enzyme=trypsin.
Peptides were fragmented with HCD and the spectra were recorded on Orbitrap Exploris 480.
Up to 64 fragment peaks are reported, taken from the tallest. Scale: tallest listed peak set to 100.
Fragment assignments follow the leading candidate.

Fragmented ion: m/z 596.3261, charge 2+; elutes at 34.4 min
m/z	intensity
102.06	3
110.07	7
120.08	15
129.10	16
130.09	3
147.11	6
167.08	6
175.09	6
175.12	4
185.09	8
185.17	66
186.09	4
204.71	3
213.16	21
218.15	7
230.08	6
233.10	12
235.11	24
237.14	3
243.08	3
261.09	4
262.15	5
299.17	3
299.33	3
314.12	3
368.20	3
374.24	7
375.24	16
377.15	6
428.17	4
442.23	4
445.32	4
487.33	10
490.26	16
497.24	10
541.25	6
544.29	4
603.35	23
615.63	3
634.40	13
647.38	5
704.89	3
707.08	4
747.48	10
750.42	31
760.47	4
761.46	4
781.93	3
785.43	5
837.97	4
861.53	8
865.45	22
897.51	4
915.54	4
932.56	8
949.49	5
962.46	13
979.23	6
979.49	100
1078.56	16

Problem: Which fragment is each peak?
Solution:
979.49  y8
185.17  a2
750.42  y6
603.35  y5
865.45  y7
213.16  b2
490.26  y4
375.24  y3
1078.56  y9
120.08  imm(F)
962.46  y8-NH3
230.08  int. ND
377.15  int. NDF
262.15  y2
442.23  b4
175.12  y1

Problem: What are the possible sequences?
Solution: LVNDFLDLSR, 0.99
Apparently also in the isolation window: EMANLFLGVAK/2 at m/z 596.83, with y1 147.11, y2 218.15, b2 261.09, y4 374.24, y5 487.33, y6 634.40, y7 747.48, y8 861.53, y9 932.56